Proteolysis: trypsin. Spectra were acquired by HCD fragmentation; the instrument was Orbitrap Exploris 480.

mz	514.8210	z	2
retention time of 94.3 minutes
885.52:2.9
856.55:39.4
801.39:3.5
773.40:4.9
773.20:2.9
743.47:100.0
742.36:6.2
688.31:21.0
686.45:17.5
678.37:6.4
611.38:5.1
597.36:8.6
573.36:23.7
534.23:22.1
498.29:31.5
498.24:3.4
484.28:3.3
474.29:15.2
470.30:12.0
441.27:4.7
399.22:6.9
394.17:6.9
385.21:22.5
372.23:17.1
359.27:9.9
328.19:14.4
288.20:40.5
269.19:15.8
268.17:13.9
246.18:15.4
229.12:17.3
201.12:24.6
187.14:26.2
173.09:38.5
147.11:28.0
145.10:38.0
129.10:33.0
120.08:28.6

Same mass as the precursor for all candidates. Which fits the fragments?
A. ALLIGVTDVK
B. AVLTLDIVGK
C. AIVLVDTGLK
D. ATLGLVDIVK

ATLGLVDIVK, labeled D.

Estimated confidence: 99%
Fragment matches: y7 (743.47), y8 (856.55), b2 (173.09), a2 (145.10), y1-H2O (129.10), y1 (147.11), internal DI-CO (201.12), y5 (573.36), internal GLVD (385.21), y6 (686.45), internal DI (229.12), y2 (246.18), y4 (474.29), internal LVD (328.19), b3-H2O (268.17), y9-H2O(2+) (470.30), y3 (359.27), internal LVDI (441.27)